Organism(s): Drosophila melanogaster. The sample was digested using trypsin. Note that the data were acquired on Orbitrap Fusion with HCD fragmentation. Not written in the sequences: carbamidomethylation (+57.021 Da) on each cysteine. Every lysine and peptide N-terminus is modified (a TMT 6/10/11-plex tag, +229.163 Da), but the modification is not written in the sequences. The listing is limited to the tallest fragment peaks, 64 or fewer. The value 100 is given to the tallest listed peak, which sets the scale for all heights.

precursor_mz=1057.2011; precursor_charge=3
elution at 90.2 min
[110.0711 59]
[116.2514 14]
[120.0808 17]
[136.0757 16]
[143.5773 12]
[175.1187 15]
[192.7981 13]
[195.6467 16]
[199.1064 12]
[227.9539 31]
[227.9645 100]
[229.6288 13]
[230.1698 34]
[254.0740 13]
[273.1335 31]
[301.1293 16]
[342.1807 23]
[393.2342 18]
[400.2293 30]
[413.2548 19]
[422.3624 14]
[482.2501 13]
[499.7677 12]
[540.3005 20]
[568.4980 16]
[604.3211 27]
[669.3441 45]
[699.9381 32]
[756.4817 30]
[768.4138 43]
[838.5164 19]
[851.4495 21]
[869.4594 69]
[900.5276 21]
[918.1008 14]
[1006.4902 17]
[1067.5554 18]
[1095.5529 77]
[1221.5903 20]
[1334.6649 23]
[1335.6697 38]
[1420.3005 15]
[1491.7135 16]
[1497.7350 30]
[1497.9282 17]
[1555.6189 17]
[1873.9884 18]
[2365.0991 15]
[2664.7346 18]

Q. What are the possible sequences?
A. YFEVTPEPPFVHYINTFQTTEPQR
How sure: confident, 99%

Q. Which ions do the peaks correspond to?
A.
1095.5529 b7
869.4594 b5
110.0711 imm(H)
669.3441 b3
768.4138 b4
230.1698 cleaved tag
273.1335 internal-HY-CO
1497.7350 y12
400.2293 y3
1334.6649 y11
342.1807 internal-PPF
851.4495 b5-H2O
540.3005 b2
1221.5903 y10
1067.5554 a7
393.2342 b1
1006.4902 y8
120.0808 imm(F)
136.0757 imm(Y)
301.1293 internal-HY
175.1187 y1
199.1064 internal-TP
143.5773 y2-NH3^2

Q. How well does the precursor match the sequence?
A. Theoretical m/z 1057.1993; mass error +1.7 ppm.